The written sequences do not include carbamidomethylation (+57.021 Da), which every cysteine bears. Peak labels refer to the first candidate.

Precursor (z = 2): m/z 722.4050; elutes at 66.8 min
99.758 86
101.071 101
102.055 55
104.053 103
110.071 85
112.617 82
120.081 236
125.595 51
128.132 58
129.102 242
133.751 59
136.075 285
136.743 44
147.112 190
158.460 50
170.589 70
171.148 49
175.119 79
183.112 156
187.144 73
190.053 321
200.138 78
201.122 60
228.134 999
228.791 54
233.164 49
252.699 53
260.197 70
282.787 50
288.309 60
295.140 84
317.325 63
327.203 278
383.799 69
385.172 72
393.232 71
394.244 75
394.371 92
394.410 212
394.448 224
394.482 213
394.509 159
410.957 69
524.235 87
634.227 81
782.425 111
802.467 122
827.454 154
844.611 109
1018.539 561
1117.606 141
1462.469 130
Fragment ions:
* 147.112 = y1
* 260.197 = y2
* 802.467 = y7
* 1018.539 = y9
* 1117.606 = y10
* 228.134 = b2
* 327.203 = b3
* 129.102 = y1-H2O
* 200.138 = a2
* 102.055 = immonium E
Top hit: LNVVSELDSNLLK
Estimated confidence: almost certain, 99%
PTMs: none | Chemical formula: C63H110N16O22 | Explained intensity: 38% | Cleavages seen: 6 of 12 | From protein: Putative p30 dbc protein (A0A3Q0KUN0) | Position in protein: 451-463 | Taxon: Schistosoma mansoni | Stretches of unproven order: L1-N2, S5-E6, L7-L11

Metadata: The biological source of the sample is Schistosoma mansoni. Sample conditions: material: esophageal fragment of adult worm; time: adult, 45 days after mouse infection. Proteins were digested with trypsin. Instrument for these spectra: Q Exactive HF.